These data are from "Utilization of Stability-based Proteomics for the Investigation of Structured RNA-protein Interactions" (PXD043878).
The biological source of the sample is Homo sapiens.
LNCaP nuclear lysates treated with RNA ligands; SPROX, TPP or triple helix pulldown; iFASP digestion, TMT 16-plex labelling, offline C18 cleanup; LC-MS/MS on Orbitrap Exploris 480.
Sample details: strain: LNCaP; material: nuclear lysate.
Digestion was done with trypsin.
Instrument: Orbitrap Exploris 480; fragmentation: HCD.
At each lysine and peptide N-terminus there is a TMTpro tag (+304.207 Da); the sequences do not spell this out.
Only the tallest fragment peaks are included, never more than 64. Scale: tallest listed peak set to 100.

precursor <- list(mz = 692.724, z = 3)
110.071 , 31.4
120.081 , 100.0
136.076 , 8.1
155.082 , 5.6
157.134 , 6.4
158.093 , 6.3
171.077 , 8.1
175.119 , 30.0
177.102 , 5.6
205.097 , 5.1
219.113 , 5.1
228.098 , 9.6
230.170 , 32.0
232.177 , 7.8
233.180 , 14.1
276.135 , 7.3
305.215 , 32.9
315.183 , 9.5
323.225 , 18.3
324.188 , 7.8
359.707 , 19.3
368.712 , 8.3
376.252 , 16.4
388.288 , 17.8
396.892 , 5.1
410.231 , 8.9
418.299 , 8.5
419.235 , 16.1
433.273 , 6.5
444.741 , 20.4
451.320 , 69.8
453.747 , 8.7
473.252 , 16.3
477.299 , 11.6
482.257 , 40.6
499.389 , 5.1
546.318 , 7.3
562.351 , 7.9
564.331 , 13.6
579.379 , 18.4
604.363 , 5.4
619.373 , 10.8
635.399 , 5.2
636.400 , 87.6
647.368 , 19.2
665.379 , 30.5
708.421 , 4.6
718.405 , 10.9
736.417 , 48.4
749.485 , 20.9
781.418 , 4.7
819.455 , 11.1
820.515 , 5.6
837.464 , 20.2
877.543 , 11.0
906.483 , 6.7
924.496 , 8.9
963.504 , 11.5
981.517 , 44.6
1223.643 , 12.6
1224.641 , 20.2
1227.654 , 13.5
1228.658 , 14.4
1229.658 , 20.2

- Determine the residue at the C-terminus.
  Lysine, written K.

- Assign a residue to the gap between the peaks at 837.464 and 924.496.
  The residue matching the gap of 87.032 is serine (S), residue mass 87.032.

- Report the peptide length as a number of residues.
  16 residues in total.

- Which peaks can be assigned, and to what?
  y1 451.320
y2 579.379
y3 636.400
y4 749.485
y5 820.515
y6 877.543
b1 376.252
b2 477.299
b3 564.331
b4 665.379
b5 736.417
b6 837.464
b7 924.496
b8 981.517
y2-17 562.351
y3-17 619.373
b3-18 546.318
b4-18 647.368
b5-18 718.405
b6-18 819.455
b7-18 906.483
b8-18 963.504
a5 708.421
int. GF-28 177.102
int. GF 205.097
int. FA 219.113
int. GFA 276.135
F immonium 120.081
cleaved tag 305.215

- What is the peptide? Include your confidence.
  ATSTATSGFAGAIGQK
Confidence: 99%

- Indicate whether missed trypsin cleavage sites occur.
  It has none.